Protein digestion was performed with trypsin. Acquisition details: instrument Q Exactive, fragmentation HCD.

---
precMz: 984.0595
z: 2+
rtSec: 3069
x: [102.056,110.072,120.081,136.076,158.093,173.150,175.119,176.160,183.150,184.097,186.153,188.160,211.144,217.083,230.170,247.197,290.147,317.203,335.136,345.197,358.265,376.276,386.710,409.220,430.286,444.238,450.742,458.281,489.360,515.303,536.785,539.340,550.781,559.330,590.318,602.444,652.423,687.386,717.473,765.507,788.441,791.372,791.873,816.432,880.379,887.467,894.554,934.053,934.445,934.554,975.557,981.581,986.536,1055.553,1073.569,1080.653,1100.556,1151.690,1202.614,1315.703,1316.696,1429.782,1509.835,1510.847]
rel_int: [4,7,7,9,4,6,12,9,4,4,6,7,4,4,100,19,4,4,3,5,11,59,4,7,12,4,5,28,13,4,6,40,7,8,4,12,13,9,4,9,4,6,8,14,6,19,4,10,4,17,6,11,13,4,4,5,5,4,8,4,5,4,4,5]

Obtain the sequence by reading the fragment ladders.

Precursor at m/z 984.0595 and 2+, hence neutral mass 1966.104 Da.

The y ions, taken from the C-terminus, build up from water plus a proton (19.018):
y1 376.276: +357.258 = K(+229.16)
y2 539.340: +163.064 = Y
y3 652.423: +113.083 = L/I
y4 765.507: +113.084 = L/I
y5 894.554: +129.047 = E
y6 981.581: +87.027 = S
y7 1080.653: +99.072 = V
y8 1151.690: +71.037 = A
y ion 1509.835: +358.145 = an unassigned stretch
Beyond the last y ion, up to the whole peptide (MH+): 457.28 = a gap that may be D + L/I, or E + V, after taking off the terminal +229.16 (this step gives no order)

b series, reading in from the N-terminus, initial value a proton (1.007):
b ion 458.281: +457.274 = a gap that may be D + L/I, or E + V, or M + P, after taking off the terminal +229.16 (this step gives no order)
b ion 559.330: +101.049 = T
b ion 687.386: +128.056 = Q
b ion 816.432: +129.046 = E
b ion 887.467: +71.035 = A
b ion 986.536: +99.069 = V
b ion 1073.569: +87.033 = S
b ion 1202.614: +129.045 = E
b ion 1315.703: +113.089 = L/I
Step from the last b ion to MH+ less water: 633.40 = an unassigned stretch

That gives [457.274 Da]TQEAVSELLYK(+229.16); these steps do not settle the rest. Leu and Ile weigh the same, so both are written L.

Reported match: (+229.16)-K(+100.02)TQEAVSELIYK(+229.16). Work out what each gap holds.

The gap of 457.274 is (+229.16)-K(+100.02), calculated 457.274.
Its calculated mass is 1966.103 Da, and the precursor gives 1966.104.

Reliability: fairly high
Ion assignments:
  376.276 y1
  539.340 y2
  652.423 y3
  765.507 y4
  894.554 y5
  981.581 y6
  1080.653 y7
  1151.690 y8
  1509.835 y11
  458.281 b1
  559.330 b2
  687.386 b3
  816.432 b4
  887.467 b5
  986.536 b6
  1073.569 b7
  1202.614 b8
  1315.703 b9
  358.265 y1-18
  1055.553 b7-18
  430.286 a1
  788.441 a4
  217.083 internal SE
  102.056 imm(E)
  136.076 imm(Y)
  230.170 intact tag
  1316.696 b9 isotope
  1510.847 y11 isotope